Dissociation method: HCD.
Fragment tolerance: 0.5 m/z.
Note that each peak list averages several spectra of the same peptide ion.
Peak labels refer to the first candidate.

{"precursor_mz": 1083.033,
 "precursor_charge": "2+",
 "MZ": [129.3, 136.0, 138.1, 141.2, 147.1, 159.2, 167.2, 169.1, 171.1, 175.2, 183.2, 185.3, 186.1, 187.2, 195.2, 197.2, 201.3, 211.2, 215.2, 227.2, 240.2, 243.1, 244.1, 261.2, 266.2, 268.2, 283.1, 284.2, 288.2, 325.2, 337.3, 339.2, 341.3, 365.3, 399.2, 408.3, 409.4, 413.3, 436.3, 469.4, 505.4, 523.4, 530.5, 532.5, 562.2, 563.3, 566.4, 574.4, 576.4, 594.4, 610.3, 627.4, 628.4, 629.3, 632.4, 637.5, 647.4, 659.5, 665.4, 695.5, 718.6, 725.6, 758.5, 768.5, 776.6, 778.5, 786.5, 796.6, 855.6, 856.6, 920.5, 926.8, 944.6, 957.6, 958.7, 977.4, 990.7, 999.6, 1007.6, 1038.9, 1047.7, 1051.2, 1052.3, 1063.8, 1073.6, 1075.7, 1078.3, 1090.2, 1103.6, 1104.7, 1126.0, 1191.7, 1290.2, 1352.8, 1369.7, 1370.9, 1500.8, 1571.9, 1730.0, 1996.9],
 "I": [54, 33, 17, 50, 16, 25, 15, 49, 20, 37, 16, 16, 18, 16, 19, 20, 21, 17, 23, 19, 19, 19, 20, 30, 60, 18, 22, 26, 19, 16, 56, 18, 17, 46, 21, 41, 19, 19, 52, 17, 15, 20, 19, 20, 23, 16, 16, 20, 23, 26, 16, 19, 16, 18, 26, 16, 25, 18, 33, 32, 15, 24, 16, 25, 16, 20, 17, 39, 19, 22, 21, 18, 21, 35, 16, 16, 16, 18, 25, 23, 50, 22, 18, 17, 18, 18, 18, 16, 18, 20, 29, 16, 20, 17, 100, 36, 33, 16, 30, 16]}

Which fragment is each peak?
ion	m/z
y1 +K	147.1
y2 +N	261.2
y3 +F	408.3
y6 +TSV	695.5
y8 +FD	957.6
y12	1369.7
y13 +M	1500.8
y14^2 +A	786.5
y16 +GT	1730.0
y20^2	1047.7
b2 +AP	169.1
b3 +P	266.2
b4 +A	337.3
b5 +V	436.3
b8 +GTA	665.4
b9 +M	796.6
y1-18	129.3
b8-18	647.4
b9-18	778.5
b12-18	1075.7
a2	141.2
a7	566.4
a8	637.5
a9	768.5
b7-18 or y5-18	576.4
y5 or b7	594.4
y14 or b16	1571.9
y8 iso1	958.7
y12 iso1	1370.9

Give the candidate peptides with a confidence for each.
APPAVGTAMPSLDFDTSVFNK 0.99

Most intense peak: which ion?
For m/z 1369.7, the assignment is y12: the last 12 residues (PSLDFDTSVFNK), charge 1+.

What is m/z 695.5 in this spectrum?
m/z 695.5 represents y6, namely the last 6 residues (TSVFNK), charge 1+.

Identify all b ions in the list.
b2, b3, b4, b5, b8 and b9.

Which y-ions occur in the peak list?
y1, y2, y3, y6, y8, y12, y13, y14, y16 and y20.